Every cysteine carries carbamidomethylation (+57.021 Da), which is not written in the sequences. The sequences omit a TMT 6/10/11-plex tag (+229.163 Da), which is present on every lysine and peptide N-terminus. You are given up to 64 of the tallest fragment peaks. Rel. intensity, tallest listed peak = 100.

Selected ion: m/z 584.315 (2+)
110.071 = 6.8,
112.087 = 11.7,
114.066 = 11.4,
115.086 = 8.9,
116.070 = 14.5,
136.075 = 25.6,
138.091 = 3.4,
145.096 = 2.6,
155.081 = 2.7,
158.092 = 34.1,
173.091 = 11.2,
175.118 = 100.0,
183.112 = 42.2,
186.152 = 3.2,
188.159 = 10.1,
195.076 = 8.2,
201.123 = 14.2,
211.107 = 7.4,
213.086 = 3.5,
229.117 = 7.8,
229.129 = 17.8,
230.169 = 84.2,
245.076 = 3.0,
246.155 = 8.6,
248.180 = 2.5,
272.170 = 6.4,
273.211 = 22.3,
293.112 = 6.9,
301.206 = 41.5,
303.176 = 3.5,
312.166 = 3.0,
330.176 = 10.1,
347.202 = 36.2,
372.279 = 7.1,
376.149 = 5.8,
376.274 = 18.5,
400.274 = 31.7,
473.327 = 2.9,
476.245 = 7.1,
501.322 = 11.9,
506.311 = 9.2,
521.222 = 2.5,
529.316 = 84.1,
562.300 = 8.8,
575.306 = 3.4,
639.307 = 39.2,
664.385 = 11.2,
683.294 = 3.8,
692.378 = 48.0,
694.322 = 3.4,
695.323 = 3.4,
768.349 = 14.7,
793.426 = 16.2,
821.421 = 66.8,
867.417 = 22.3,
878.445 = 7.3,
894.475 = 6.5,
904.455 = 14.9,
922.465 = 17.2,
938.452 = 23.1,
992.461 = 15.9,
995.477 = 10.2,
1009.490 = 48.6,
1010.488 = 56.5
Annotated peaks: {"175.118": "y1", "246.155": "y2", "347.202": "y3", "476.245": "y4", "639.307": "y5", "768.349": "y6", "867.417": "y7", "301.206": "b1", "400.274": "b2", "529.316": "b3", "692.378": "b4", "821.421": "b5", "922.465": "b6", "158.092": "y1-NH3", "229.129": "y2-NH3", "330.176": "y3-NH3", "904.455": "b6-H2O", "273.211": "a1", "372.279": "a2", "501.322": "a3", "664.385": "a4", "793.426": "a5", "894.475": "a6", "575.306": "prec-H2O²⁺", "145.096": "internal TA-CO", "155.081": "internal TA-H2O", "173.091": "internal TA", "201.123": "internal VE-CO", "211.107": "internal VE-H2O", "229.117": "internal VE", "293.112": "internal EY", "521.222": "internal VEYE", "112.087": "immonium R-NH3", "136.075": "immonium Y", "230.169": "tag ion"}
Candidate peptides: {"AVEYETAR": "99%"}
Modifications: only the fixed ones
Explained intensity: 71%
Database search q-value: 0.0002
Measured neutral mass: 1166.615 Da

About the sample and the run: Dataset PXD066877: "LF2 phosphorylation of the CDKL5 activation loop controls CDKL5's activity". Source species: Chlamydomonas reinhardtii. Conditions of this sample: method: TMT 6-plex, Q Exactive Plus. The proteins underwent trypsin digestion. The technique used to fragment the peptides was HCD.